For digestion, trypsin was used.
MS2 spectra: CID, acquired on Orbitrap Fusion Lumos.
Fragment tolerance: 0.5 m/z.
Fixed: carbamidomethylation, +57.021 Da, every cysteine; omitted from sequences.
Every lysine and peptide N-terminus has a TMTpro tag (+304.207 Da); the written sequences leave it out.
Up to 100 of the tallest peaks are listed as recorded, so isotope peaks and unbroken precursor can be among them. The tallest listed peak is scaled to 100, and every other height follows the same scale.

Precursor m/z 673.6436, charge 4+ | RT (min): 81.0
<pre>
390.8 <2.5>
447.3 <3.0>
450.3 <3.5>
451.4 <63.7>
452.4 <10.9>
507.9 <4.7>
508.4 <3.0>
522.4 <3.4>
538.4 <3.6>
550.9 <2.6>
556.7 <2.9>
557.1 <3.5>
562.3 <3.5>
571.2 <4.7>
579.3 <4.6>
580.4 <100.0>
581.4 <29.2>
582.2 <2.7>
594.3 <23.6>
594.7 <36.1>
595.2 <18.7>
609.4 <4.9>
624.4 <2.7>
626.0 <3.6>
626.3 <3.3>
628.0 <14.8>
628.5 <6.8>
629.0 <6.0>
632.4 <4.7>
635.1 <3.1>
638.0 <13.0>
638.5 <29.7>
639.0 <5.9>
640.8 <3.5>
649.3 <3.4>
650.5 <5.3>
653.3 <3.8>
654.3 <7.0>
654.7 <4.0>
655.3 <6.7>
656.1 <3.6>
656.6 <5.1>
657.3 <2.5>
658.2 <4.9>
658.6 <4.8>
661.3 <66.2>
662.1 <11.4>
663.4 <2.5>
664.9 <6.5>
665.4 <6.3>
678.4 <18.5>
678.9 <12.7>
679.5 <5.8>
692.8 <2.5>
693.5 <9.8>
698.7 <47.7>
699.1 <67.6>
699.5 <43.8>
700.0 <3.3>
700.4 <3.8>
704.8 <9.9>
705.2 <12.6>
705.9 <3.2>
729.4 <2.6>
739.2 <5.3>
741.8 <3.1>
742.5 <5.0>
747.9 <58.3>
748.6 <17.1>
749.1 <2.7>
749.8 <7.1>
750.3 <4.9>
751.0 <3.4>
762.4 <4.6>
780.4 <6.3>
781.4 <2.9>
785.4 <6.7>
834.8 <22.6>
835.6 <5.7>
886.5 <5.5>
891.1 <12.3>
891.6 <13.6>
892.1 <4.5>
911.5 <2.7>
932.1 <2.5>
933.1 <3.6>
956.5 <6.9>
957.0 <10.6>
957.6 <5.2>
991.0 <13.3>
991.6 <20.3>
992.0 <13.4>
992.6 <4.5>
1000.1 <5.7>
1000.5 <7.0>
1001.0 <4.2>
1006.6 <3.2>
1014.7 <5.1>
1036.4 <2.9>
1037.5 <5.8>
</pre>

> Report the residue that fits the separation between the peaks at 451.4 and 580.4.
The interval measures 129.0 and matches glutamate (E), residue mass 129.0.

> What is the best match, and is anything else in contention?
1. FKEQLTPSQIMSLEK, 99%

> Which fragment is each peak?
- 451.4: y1
- 580.4: y2
- 693.5: y3
- 780.4: y4
- 911.5: y5
- 628.0: b5^2
- 678.4: b6^2
- 834.8: b9^2
- 891.1: b10^2
- 957.0: b11^2
- 991.0: b12-H2O^2
- 581.4: y2 13C
- 781.4: y4 13C

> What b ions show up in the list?
b5, b6, b9, b10 and b11.

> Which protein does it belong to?
Transcription factor A, mitochondrial (TFAM, Q00059), residues 117 to 131.

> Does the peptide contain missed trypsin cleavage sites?
The peptide has 1, after K2.

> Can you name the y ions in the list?
y1, y2, y3, y4 and y5.